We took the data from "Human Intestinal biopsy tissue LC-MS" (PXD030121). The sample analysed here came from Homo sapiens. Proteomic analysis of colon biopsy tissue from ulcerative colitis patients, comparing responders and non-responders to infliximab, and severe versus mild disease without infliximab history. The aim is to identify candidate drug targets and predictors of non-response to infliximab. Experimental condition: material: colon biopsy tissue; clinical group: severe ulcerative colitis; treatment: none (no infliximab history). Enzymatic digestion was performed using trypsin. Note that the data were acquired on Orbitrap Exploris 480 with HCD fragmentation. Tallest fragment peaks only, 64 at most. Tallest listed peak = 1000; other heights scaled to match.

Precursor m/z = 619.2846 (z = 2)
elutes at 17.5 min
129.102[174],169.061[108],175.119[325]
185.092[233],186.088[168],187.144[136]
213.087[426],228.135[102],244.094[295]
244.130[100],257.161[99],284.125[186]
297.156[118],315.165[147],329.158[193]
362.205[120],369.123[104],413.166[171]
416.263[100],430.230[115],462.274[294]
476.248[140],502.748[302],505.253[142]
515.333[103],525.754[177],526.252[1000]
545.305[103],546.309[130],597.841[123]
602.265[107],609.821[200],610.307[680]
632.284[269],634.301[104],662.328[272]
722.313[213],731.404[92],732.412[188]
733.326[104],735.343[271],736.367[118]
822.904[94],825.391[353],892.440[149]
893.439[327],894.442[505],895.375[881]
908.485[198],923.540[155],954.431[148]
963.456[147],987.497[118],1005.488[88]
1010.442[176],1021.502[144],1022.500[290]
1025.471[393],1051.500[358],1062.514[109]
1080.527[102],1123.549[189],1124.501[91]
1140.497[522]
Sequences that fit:
* PDAEYWNSQK, 0.90
Calculated monoisotopic mass: 1236.5411 Da
Mass error: +10.9 ppm
Explained intensity: 23%
Order not shown by the fragments: S8-K10
Fragment matches: y9 = 1140.497; b2 = 213.087; y8 = 1025.471; y6 = 825.391; y5 = 662.328; a2 = 185.092; b3 = 284.125; y1-18 = 129.102; b4 = 413.166; y7 = 954.431; y4 = 476.248; y3 = 362.205; y2-18 = 257.161